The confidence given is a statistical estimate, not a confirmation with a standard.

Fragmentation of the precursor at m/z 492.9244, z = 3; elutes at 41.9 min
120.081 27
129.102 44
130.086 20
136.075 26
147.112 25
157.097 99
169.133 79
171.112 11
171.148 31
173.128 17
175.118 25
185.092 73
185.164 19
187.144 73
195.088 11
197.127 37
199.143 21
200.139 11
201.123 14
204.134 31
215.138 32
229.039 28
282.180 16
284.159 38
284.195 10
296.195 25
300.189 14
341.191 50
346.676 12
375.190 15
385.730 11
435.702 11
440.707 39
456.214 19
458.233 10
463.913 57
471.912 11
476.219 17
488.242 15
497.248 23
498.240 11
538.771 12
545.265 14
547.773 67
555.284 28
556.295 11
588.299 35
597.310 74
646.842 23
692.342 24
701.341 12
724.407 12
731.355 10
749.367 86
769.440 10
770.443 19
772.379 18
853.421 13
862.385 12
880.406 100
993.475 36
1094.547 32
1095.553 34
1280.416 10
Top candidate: SPVVTIMGHVDHGK
How sure: confident, 99%
Elemental formula: C64H105N19O19S | From protein: Translation initiation factor IF-2, mitochondrial (MTIF2, P46199) | Location: 180-193 | Organism: Homo sapiens | Residues whose order the peaks leave open: none
Ions assigned: 129.10: y1-H2O | 130.09: y1-NH3 | 147.11: y1 | 157.10: a2 | 169.13: internal-PV-CO | 171.15: internal-VV-CO | 173.13: internal-VT-CO | 185.09: b2 | 187.14: internal-TI-CO | 195.09: internal-GH | 197.13: internal-PV | 199.14: internal-VV | 201.12: internal-VT | 204.13: y2 | 215.14: internal-TI | 282.18: internal-VVT-H2O | 284.16: b3 | 296.20: internal-PVV | 300.19: internal-VVT | 341.19: y3 | 346.68: y6²⁺ | 375.19: y7²⁺ | 440.71: y8²⁺ | 456.21: y4 | 463.91: y13³⁺ | 488.24: y9-H2O²⁺ | 497.25: y9²⁺ | 538.77: y10-H2O²⁺ | 547.77: y10²⁺ | 555.28: y5 | 588.30: y11-H2O²⁺ | 597.31: y11²⁺ | 646.84: y12²⁺ | 692.34: y6 | 731.36: y7-H2O | 749.37: y7 | 880.41: y8 | 1094.55: y10 | 1095.55: y10 iso1

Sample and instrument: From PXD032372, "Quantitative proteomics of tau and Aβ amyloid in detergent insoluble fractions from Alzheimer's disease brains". The material is from Homo sapiens. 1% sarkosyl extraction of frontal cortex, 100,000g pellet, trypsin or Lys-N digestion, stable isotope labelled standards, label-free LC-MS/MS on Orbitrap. Sample conditions: material: frontal cortex; clinical group: Alzheimer's disease. Digest: trypsin. The measurements used Orbitrap Eclipse as the mass spectrometer and HCD for fragmentation.